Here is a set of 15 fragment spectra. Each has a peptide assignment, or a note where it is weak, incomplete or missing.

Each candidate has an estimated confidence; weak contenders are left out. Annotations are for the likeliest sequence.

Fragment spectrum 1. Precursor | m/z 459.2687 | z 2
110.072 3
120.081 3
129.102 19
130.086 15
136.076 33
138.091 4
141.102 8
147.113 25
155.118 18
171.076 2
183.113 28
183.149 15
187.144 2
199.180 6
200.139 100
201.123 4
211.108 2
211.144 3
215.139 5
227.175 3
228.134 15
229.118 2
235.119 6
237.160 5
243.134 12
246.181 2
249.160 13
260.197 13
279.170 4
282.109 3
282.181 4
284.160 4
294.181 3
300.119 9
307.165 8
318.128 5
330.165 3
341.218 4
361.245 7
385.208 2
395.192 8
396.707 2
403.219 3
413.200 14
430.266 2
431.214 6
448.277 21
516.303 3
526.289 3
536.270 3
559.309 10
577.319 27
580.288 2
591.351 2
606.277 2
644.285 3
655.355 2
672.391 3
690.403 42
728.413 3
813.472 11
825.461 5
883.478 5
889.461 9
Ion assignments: a2+ 200.139 | y6+ 690.403 | y5+ 577.319 | y1+ 147.113 | y4+ 448.277 | y1-H2O+ 129.102 | b2+ 228.134 | y1-NH3+ 130.086 | y2+ 260.197 | internal LE 243.134 | y5-H2O+ 559.309 | internal EST-H2O 300.119 | y3+ 361.245 | internal LEST 431.214 | internal LL-CO 199.180 | internal TI 215.139 | internal EST 318.128 | b3+ 341.218 | internal LL 227.175 | internal LES 330.165 | y6-H2O+ 672.391 | internal TI-CO 187.144 | y4-H2O+ 430.266 | b2-NH3+ 211.108
ID: NLLESTIK (95%)
Modifications: none
Elemental formula: C40H72N10O14
Stretches of unproven order: N1-L2

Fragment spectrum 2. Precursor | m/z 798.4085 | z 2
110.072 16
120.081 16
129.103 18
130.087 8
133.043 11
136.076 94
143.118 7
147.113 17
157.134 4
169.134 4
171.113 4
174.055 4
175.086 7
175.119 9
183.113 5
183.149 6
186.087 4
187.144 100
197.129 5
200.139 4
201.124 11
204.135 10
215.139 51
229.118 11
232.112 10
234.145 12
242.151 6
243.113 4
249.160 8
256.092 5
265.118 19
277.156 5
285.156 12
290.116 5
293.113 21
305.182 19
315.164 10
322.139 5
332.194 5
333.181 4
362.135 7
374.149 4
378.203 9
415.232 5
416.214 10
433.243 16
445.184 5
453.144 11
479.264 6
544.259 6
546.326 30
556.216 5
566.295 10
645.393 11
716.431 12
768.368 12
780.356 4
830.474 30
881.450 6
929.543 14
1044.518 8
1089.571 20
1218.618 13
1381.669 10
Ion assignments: immonium Y 136.076 | y5+ 546.326 | y3+ 305.182 | y1-H2O+ 129.103 | y1+ 147.113 | y4+ 433.243 | immonium C(cam) 133.043 | y4-NH3+ 416.214 | y2+ 204.135 | internal TYL 378.203 | y1-NH3+ 130.087 | b5+ 544.259 | y4-H2O+ 415.232
ID: SPKAC(cam)ETYLIQTGK (35%); SPKAC(cam)ETYLQITGK (20%)
These differ by one swap of neighbours.

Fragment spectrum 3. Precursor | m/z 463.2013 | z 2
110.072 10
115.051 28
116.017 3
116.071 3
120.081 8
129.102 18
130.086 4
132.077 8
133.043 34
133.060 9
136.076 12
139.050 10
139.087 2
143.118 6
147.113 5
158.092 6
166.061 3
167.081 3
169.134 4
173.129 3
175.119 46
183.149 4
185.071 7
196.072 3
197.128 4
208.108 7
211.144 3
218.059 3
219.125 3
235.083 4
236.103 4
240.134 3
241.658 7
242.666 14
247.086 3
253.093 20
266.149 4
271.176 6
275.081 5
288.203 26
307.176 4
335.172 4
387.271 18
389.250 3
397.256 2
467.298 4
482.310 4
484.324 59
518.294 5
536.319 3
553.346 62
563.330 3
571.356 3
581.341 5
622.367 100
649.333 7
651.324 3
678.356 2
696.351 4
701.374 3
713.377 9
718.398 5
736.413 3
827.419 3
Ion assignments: none made
ID: not identified

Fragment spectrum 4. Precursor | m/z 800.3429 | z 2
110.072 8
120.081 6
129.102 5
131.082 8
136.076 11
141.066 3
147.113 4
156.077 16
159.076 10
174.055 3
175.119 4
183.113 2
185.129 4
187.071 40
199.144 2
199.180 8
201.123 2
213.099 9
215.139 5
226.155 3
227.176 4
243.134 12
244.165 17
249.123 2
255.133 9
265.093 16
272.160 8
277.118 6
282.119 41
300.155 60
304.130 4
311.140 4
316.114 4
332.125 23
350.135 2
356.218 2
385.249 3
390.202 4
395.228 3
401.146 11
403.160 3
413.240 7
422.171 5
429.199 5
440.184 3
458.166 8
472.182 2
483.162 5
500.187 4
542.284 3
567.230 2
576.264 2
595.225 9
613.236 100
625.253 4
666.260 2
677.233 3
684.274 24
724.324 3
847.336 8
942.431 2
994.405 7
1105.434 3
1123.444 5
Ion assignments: none made
ID: no confident match

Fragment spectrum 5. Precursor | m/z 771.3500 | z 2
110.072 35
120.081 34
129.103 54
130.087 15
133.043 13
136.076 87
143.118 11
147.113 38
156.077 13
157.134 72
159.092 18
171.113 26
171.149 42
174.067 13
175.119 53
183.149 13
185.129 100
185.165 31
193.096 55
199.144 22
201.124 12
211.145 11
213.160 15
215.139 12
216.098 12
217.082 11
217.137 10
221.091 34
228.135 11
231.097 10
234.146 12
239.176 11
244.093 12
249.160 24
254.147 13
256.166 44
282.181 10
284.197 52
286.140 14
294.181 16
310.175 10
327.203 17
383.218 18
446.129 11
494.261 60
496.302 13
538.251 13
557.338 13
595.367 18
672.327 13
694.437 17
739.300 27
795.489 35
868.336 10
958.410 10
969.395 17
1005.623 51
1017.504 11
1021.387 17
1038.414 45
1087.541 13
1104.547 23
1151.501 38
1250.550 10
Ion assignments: none made
ID: none found

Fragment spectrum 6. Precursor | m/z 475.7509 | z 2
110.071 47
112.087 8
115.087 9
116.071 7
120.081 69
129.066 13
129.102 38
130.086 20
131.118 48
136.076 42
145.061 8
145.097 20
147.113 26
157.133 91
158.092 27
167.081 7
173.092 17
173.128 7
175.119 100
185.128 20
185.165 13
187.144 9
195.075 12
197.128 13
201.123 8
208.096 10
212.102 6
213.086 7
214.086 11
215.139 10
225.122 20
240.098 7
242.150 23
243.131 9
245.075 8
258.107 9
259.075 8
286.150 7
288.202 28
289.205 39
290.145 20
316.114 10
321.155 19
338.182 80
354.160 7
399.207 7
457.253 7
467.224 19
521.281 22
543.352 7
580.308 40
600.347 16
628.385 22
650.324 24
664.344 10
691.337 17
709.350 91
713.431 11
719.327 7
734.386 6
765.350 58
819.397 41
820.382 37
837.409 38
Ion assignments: y1+ 175.119 | y5+ 709.350 | y2+ 338.182 | immonium Y 136.076 | y6-H2O+ 819.397 | y4+ 580.308 | y6+ 837.409 | y6-NH3+ 820.382 | y1-NH3+ 158.092 | b2+ 242.150 | b2-NH3+ 225.122 | y3+ 467.224 | y2-NH3+ 321.155 | y5-H2O+ 691.337 | internal EL-CO 215.139 | internal QE 258.107 | internal EL 243.131 | immonium R-NH3 112.087 | internal QE-H2O 240.098
ID: IQELEYR (98%)
Modifications: none
Elemental formula: C42H67N11O14
Protein's organism: Spodoptera frugiperda
Stretches of unproven order: none

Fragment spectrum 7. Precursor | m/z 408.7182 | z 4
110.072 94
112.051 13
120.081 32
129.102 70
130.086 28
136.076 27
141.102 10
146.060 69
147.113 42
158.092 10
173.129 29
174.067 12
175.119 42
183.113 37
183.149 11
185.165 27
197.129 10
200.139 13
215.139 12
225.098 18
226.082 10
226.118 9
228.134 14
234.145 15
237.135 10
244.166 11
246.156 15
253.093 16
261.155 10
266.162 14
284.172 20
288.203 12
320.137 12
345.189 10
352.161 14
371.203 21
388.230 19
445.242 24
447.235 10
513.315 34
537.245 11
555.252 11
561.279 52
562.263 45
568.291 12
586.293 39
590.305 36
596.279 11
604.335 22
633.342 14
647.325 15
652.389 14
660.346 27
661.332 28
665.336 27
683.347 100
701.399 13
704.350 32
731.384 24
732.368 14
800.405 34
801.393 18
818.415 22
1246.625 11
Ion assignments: y6+ 683.347 | immonium H 110.072 | y1-H2O+ 129.102 | b5-H2O+ 561.279 | b5-NH3+ 562.263 | y1+ 147.113 | y5+ 586.293 | b6-NH3+ 661.332 | y1-NH3+ 130.086 | y6-H2O+ 665.336 | b6-H2O+ 660.346 | b7-H2O+ 731.384 | b8-H2O+ 818.415 | y3+ 371.203 | y2+ 284.172 | internal SH 225.098 | internal HD 253.093 | b2+ 228.134 | b7-NH3+ 732.368 | y2-H2O+ 266.162 | internal VHD 352.161 | a2+ 200.139 | internal PSQSH 537.245 | b4-NH3+ 447.235 | internal VH 237.135
ID: QVVHDVASIPSQSHK (90%)
Modifications: none
Elemental formula: C70H114N22O23
Stretches of unproven order: Q1-V2, V3-I9, S11-Q12

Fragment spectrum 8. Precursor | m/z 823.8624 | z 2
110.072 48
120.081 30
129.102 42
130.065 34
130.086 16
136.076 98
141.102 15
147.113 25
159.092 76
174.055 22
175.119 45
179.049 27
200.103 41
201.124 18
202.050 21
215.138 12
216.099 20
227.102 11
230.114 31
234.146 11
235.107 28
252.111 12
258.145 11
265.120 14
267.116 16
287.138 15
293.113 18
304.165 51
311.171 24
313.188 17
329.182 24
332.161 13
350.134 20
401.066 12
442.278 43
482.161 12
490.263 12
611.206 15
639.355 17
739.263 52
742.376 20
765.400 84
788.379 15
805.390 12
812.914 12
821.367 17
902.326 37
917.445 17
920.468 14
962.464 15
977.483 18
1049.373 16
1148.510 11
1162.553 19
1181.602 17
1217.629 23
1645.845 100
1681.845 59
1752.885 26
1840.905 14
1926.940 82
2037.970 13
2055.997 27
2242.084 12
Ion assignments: none made
ID: unknown

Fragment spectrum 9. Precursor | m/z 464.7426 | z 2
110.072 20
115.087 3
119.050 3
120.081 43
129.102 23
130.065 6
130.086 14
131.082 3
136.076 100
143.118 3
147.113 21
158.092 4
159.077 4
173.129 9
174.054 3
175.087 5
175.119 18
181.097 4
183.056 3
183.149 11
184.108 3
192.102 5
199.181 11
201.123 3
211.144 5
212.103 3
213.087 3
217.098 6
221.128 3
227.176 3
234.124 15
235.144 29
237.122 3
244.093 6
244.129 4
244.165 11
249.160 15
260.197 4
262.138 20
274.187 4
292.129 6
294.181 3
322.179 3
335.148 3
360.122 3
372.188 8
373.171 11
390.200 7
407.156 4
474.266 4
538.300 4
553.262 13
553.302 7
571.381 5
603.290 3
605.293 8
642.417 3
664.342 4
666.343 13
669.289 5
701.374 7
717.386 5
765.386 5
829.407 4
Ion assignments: immonium Y 136.076 | a2+ 235.144 | y1-H2O+ 129.102 | y1+ 147.113 | y2+ 262.138 | y1-NH3+ 130.086 | y4+ 553.262 | y5+ 666.343 | y3-NH3+ 373.171 | y3-H2O+ 372.188 | y3+ 390.200 | internal QD 244.093 | internal YQ 292.129 | y6+ 829.407 | internal YQD 407.156 | y2-H2O+ 244.129
ID: VYLYQDK (98%)
Modifications: none
Elemental formula: C44H65N9O13
Stretches of unproven order: none

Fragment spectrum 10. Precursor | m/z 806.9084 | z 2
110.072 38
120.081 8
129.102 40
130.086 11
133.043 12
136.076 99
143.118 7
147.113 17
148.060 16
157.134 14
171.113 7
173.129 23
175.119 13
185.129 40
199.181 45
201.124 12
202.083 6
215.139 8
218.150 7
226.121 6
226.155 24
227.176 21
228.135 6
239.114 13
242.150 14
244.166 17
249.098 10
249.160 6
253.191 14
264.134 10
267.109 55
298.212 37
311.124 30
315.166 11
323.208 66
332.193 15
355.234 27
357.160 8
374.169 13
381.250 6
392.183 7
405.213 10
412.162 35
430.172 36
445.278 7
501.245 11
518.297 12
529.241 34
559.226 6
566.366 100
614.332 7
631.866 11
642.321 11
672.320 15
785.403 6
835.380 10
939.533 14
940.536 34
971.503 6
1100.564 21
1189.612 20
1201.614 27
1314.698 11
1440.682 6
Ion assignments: none made
ID: no confident match

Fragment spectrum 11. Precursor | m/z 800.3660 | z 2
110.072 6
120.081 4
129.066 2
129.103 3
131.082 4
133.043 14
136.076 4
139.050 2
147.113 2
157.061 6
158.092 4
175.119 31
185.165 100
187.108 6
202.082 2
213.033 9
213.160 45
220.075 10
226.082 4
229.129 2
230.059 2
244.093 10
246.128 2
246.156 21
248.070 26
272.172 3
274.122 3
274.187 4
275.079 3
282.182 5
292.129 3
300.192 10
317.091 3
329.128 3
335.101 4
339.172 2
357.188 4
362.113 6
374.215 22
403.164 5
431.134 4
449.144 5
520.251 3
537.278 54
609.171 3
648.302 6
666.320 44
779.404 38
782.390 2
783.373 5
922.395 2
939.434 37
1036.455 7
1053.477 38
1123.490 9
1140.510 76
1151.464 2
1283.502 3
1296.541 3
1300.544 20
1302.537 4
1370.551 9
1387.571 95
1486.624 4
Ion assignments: none made
ID: none found

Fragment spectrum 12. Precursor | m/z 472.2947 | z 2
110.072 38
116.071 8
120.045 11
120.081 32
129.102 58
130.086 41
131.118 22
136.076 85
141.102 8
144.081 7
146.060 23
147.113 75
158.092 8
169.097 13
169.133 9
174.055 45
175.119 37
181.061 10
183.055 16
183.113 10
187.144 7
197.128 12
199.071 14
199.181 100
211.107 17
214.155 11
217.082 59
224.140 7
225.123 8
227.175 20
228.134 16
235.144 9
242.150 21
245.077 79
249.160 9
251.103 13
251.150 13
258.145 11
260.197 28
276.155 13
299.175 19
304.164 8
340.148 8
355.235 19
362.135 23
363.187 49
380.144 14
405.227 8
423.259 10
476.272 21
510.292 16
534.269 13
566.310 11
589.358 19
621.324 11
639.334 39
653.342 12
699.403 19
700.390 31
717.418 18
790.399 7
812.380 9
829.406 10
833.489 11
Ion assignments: y1+ 147.113 | y1-H2O+ 129.102 | y1-NH3+ 130.086 | b2+ 242.150 | y4+ 476.272 | b3+ 355.235 | y5+ 589.358 | y2+ 276.155 | y2-H2O+ 258.145 | a2+ 214.155 | b2-NH3+ 225.123 | b2-H2O+ 224.140
ID: IQLLTVEK (65%)

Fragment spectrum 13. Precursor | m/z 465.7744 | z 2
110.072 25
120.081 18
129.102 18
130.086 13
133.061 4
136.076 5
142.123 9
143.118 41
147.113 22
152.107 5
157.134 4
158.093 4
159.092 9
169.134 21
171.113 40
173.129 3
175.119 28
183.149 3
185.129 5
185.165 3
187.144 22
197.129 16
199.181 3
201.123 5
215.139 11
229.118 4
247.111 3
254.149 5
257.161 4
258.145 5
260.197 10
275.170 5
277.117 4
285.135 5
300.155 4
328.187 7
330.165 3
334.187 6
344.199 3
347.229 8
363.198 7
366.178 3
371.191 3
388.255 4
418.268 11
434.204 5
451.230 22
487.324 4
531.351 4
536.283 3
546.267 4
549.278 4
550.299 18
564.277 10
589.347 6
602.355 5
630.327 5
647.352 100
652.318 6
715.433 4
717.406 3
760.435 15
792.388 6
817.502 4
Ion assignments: none made
ID: no peptide assigned

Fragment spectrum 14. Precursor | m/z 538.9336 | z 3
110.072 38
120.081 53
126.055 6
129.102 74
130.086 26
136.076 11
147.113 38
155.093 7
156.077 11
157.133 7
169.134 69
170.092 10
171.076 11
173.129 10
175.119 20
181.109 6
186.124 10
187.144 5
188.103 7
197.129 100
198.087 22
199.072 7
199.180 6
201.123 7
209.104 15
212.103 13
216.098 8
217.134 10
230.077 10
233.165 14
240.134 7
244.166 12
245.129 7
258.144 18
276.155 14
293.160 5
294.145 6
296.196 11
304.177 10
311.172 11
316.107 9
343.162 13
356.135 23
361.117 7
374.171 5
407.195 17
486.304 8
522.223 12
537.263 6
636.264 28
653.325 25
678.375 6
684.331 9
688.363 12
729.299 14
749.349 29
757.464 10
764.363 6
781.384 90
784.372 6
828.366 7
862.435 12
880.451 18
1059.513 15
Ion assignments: none made
ID: none found

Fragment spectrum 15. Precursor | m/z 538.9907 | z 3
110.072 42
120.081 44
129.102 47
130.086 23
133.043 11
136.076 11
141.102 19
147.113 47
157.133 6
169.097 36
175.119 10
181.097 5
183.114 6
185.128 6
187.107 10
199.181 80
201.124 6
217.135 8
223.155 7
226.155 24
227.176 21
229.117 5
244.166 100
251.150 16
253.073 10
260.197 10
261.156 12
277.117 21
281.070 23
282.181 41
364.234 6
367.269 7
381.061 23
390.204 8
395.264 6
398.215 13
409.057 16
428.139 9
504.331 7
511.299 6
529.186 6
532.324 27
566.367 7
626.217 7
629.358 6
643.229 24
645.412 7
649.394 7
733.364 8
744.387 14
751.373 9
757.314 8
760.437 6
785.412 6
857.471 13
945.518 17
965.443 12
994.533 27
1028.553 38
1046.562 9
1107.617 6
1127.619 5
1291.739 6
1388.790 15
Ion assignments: none made
ID: unidentified

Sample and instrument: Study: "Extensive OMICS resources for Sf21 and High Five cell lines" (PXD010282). Species in the dataset: Spodoptera frugiperda and Trichoplusia ni. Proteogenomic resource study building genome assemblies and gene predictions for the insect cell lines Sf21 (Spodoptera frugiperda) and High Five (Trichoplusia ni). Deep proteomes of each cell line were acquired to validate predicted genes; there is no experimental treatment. The enzyme used for digestion was trypsin. Peaks come from MaxQuant's processed lists, in which most multiply charged fragments are given as 1+.